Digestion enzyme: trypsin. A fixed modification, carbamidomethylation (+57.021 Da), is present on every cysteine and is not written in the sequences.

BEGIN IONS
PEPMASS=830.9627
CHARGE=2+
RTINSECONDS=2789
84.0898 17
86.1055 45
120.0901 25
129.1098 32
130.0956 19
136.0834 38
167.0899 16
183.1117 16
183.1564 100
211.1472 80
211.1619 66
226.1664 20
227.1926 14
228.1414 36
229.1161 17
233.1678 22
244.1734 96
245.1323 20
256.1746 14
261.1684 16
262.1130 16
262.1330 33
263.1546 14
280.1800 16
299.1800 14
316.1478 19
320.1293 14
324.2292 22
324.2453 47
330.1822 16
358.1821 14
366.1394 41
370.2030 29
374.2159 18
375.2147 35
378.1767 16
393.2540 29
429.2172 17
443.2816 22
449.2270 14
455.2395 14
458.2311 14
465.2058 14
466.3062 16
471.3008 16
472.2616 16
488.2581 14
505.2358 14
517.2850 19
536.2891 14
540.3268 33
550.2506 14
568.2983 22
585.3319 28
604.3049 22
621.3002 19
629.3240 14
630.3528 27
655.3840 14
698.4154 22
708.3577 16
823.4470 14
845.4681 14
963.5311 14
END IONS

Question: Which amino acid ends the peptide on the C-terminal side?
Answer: The residue is lysine (K).

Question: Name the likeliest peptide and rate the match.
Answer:
* PLLFNLAAISDYVPK | secure

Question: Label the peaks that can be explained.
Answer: 244.1734 [y2] | 621.3002 [y5] | 708.3577 [y6] | 963.5311 [y9] | 211.1472 [b2] | 324.2292 [b3] | 471.3008 [b4] | 585.3319 [b5] | 698.4154 [b6] | 604.3049 [y5-NH3] | 568.2983 [b5-NH3] | 823.4470 [b8-NH3] | 183.1564 [a2] | 316.1478 [ISD internal] | 465.2058 [SDYV internal]

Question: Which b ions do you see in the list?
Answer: b2, b3, b4, b5 and b6.